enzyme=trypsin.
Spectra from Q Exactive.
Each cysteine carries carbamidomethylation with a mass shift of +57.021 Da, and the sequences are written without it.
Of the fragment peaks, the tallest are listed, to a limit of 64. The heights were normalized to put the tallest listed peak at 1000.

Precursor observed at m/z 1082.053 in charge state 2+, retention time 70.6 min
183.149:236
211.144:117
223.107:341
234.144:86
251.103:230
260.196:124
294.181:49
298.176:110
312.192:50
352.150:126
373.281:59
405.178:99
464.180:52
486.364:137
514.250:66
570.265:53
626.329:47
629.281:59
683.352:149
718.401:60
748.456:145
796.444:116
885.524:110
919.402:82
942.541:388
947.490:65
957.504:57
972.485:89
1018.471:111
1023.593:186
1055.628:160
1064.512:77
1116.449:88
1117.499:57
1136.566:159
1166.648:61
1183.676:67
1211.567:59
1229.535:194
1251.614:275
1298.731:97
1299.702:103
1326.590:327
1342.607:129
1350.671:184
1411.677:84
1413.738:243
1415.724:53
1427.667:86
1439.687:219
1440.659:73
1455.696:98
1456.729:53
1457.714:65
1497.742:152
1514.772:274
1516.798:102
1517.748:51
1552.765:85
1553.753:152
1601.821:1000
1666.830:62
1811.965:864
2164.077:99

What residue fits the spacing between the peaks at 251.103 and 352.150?
They sit 101.047 apart, and that matches threonine (T) (residue mass 101.048).

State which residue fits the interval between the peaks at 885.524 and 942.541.
The residue matching the gap of 57.017 is glycine (G), residue mass 57.021.

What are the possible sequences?
SYTPISTDDQLGHFDLLIK (99%)

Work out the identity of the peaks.
183.149 (PI-CO internal) | 211.144 (PI internal) | 223.107 (a2) | 251.103 (b2) | 260.196 (y2) | 294.181 (TPI-H2O internal) | 298.176 (PIS internal) | 312.192 (TPI internal) | 352.150 (b3) | 373.281 (y3) | 486.364 (y4) | 514.250 (PISTD internal) | 629.281 (PISTDD internal) | 748.456 (y6) | 885.524 (y7) | 942.541 (y8) | 1055.628 (y9) | 1166.648 (y10-NH3) | 1183.676 (y10) | 1298.731 (y11) | 1413.738 (y12) | 1497.742 (y13-NH3) | 1514.772 (y13) | 1601.821 (y14) | 1811.965 (y16)